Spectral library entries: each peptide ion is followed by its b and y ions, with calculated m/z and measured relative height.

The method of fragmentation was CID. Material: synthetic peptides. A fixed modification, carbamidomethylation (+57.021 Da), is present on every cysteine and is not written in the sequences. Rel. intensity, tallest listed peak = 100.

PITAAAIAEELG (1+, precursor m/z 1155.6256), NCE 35
383.229;1 b(4),
454.266;1 b(5),
525.303;9 b(6),
638.387;17 b(7),
709.424;11 b(8),
838.467;15 b(9),
967.509;73 b(10),
1080.594;100 b(11)

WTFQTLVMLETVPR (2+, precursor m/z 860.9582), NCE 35
272.172;35 y(2),
288.134;2 b(2),
371.240;27 y(3),
472.288;38 y(4),
529.307;2 y(9) 2+,
563.261;8 b(4),
601.330;65 y(5),
664.309;8 b(5),
714.414;58 y(6),
717.395;48 y(12) 2+,
777.393;25 b(6),
845.455;100 y(7),
876.461;10 b(7),
944.523;80 y(8),
1007.502;12 b(8),
1057.607;40 y(9),
1120.586;22 b(9),
1158.655;35 y(10),
1249.629;20 b(10),
1286.714;18 y(11),
1350.676;18 b(11),
1433.782;22 y(12),
1449.745;10 b(12),
1546.797;2 b(13)

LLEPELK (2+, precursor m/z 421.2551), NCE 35
227.175;42 b(2),
260.197;9 y(2),
356.218;13 b(3),
364.713;1 y(6) 2+,
486.292;31 y(4),
582.313;5 b(5),
615.335;100 y(5),
695.397;1 b(6),
728.419;9 y(6)

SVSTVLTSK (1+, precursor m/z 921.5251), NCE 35
274.140;1 b(3),
335.193;42 y(3),
375.187;6 b(4),
448.277;100 y(4),
474.256;17 b(5),
547.345;32 y(5),
587.340;13 b(6),
648.393;29 y(6),
688.388;13 b(7),
735.425;77 y(7),
775.420;9 b(8),
834.493;2 y(8)

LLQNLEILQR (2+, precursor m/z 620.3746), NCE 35
175.119;1 y(1),
227.175;8 b(2),
303.178;26 y(2),
355.234;12 b(3),
416.262;63 y(3),
469.277;11 b(4),
507.291;90 y(8) 2+,
529.346;51 y(4),
563.833;18 y(9) 2+,
582.361;36 b(5),
658.388;100 y(5),
711.404;16 b(6),
771.472;23 y(6),
824.488;21 b(7),
885.515;57 y(7),
937.572;14 b(8),
1013.574;36 y(8),
1065.630;14 b(9)

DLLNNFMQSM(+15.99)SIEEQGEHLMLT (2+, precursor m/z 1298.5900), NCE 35
456.245;2 b(4),
570.288;4 b(5),
614.333;10 y(5),
693.832;5 y(12) 2+,
717.357;5 b(6),
800.397;27 y(7),
810.866;4 y(14) 2+,
848.397;15 b(7),
928.456;9 y(8),
940.415;4 y(16) 2+,
976.456;17 b(8),
1013.950;3 y(17) 2+,
1057.498;31 y(9),
1060.457;6 b(18) 2+,
1063.488;11 b(9),
1070.971;9 y(18) 2+,
1116.999;29 b(19) 2+,
1127.993;22 y(19) 2+,
1182.519;51 b(20) 2+,
1184.535;17 y(20) 2+,
1186.541;100 y(10),
1210.523;18 b(10),
1239.061;91 b(21) 2+,
1241.077;14 y(21) 2+,
1299.625;2 y(11),
1386.657;38 y(12),
1410.639;18 b(12),
1533.692;21 y(13),
1539.682;17 b(13),
1620.724;37 y(14),
1668.724;9 b(14),
1748.783;11 y(15),
1796.783;4 b(15),
1853.804;1 b(16),
1879.823;35 y(16),
1982.847;8 b(17)

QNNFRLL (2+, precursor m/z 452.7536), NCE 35
132.102;5 y(1),
243.109;10 b(2),
245.186;31 y(2),
330.664;3 b(5) 2+,
331.703;9 y(5) 2+,
357.152;4 b(3),
387.206;25 b(6) 2+,
388.724;4 y(6) 2+,
401.287;100 y(3),
504.220;3 b(4),
548.355;32 y(4),
660.321;5 b(5),
662.398;29 y(5),
773.405;2 b(6),
776.441;5 y(6)

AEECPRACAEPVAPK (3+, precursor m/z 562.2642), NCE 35
201.087;8 b(2),
330.130;2 b(3),
487.695;1 b(8) 2+,
490.160;5 b(4),
511.324;4 y(5),
549.790;6 y(10) 2+,
587.734;2 b(10) 2+,
598.316;33 y(11) 2+,
640.366;1 y(6),
678.332;25 y(12) 2+,
711.404;2 y(7),
721.314;1 b(13) 2+,
743.314;100 b(6),
807.374;2 y(14) 2+

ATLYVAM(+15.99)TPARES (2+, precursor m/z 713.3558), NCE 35
235.092;3 y(2),
286.176;6 b(3),
391.194;19 y(3),
404.187;3 y(7) 2+,
439.705;2 y(8) 2+,
449.239;17 b(4),
462.231;6 y(4),
548.308;29 b(5),
559.283;90 y(5),
570.771;13 y(10) 2+,
596.313;33 b(11) 2+,
619.345;21 b(6),
627.313;34 y(11) 2+,
660.331;100 y(6),
677.837;9 y(12) 2+,
766.380;24 b(7),
807.367;37 y(7),
867.428;48 b(8),
878.404;96 y(8),
964.481;3 b(9),
977.472;47 y(9),
1035.518;19 b(10),
1140.535;21 y(10),
1191.619;23 b(11),
1253.620;2 y(11)

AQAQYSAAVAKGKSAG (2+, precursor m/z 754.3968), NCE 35
271.140;9 b(3),
362.203;4 y(4),
399.199;9 b(4),
419.225;31 y(5),
473.769;6 y(11) 2+,
545.288;11 b(11) 2+,
547.320;38 y(6),
555.301;12 y(12) 2+,
562.262;20 b(5),
573.799;4 b(12) 2+,
618.357;85 y(7),
619.330;31 y(13) 2+,
637.846;36 b(13) 2+,
649.294;11 b(6),
654.849;82 y(14) 2+,
681.362;76 b(14) 2+,
717.425;100 y(8),
718.878;16 y(15) 2+,
720.331;12 b(7),
788.462;48 y(9),
791.368;18 b(8),
859.500;40 y(10),
890.437;39 b(9),
946.532;89 y(11),
961.474;21 b(10),
1089.569;8 b(11),
1109.595;67 y(12),
1146.590;11 b(12),
1237.654;13 y(13),
1274.685;9 b(13),
1308.691;25 y(14),
1361.717;1 b(14)

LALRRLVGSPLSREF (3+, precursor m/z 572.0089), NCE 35
305.711;29 b(5) 2+,
362.253;12 b(6) 2+,
374.703;41 y(6) 2+,
411.787;12 b(7) 2+,
440.298;24 b(8) 2+,
454.314;12 b(4),
483.814;41 b(9) 2+,
538.262;41 y(4),
552.806;24 y(10) 2+,
588.882;53 b(11) 2+,
610.415;6 b(5),
630.857;18 y(11) 2+,
632.398;24 b(12) 2+,
651.346;29 y(5),
748.399;100 y(6),
765.449;6 y(13) 2+,
835.431;12 y(7),
892.452;41 y(8),
991.521;12 y(9)

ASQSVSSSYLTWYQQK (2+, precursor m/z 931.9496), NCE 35
275.171;2 y(2),
374.167;3 b(4),
403.230;13 y(3),
473.235;9 b(5),
560.267;4 b(6),
565.287;3 y(8) 2+,
566.293;68 y(4),
647.299;4 b(7),
652.320;3 y(10) 2+,
695.836;3 y(11) 2+,
734.332;11 b(8),
745.370;4 y(12) 2+,
752.373;74 y(5),
788.886;16 y(13) 2+,
853.420;100 y(6),
896.431;16 y(15) 2+,
897.395;18 b(9),
966.504;39 y(7),
1010.479;25 b(10),
1111.527;21 b(11),
1129.568;37 y(8),
1216.600;26 y(9),
1297.606;24 b(12),
1303.632;27 y(10),
1390.664;86 y(11),
1460.669;19 b(13),
1489.732;7 y(12),
1576.764;6 y(13),
1588.728;11 b(14),
1716.786;11 b(15)

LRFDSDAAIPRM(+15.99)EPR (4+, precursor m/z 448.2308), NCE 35
175.119;3 y(1),
266.648;2 b(4) 2+,
267.806;4 y(6) 3+,
270.192;4 b(2),
272.172;6 y(2),
274.628;1 y(4) 2+,
305.501;6 y(7) 3+,
310.164;8 b(5) 2+,
329.180;4 y(8) 3+,
352.679;24 y(5) 2+,
367.677;28 b(6) 2+,
391.201;15 y(10) 3+,
401.214;100 y(3),
403.196;37 b(7) 2+,
414.891;3 b(11) 3+,
417.261;2 b(3),
420.212;12 y(11) 3+,
438.714;13 b(8) 2+,
457.747;39 y(7) 2+,
458.554;18 y(12) 3+,
463.903;3 b(12) 3+,
493.266;72 y(8) 2+,
495.256;15 b(9) 2+,
506.917;2 b(13) 3+,
507.577;6 y(13) 3+,
528.785;29 y(9) 2+,
532.288;7 b(4),
539.268;2 b(14) 3+,
543.783;3 b(10) 2+,
548.250;6 y(4),
559.611;20 y(14) 3+,
586.298;13 y(10) 2+,
619.320;7 b(5),
621.833;3 b(11) 2+,
629.814;2 y(11) 2+,
734.347;8 b(6),
805.384;3 b(7),
876.421;10 b(8)